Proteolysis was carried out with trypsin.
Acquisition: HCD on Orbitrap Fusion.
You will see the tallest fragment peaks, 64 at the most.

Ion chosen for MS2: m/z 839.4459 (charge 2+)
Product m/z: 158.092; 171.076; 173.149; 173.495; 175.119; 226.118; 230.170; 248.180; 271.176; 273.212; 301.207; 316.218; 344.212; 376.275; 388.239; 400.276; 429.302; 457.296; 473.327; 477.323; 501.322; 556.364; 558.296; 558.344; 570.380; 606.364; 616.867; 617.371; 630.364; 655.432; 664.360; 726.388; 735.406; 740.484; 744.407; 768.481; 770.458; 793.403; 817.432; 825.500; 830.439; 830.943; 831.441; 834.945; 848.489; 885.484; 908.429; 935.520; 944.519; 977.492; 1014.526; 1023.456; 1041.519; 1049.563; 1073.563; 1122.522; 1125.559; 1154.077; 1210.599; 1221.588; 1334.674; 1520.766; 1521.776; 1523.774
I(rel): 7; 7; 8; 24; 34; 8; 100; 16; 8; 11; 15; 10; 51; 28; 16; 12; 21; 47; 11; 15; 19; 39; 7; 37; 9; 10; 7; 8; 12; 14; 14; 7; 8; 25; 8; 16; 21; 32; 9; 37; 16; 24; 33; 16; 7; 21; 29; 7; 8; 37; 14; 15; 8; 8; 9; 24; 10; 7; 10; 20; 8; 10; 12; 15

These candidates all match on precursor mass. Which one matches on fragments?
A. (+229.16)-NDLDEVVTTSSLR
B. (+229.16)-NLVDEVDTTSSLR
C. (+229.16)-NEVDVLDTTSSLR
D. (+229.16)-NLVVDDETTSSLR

It's D: (+229.16)-NLVVDDETTSSLR.

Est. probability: 0.99
Fragment annotation: 158.09 y1-NH3; 175.12 y1; 230.17 cleaved tag; 271.18 y2-NH3; 316.22 a1; 344.21 b1; 429.30 a2; 457.30 b2; 556.36 b3; 655.43 b4; 664.36 y6; 770.46 b5; 793.40 y7; 830.44 p-H2O²⁺; 830.94 p-H2O²⁺ 13C; 831.44 p-H2O²⁺ 13C2; 885.48 b6; 908.43 y8; 1014.53 b7; 1023.46 y9; 1122.52 y10; 1221.59 y11; 1334.67 y12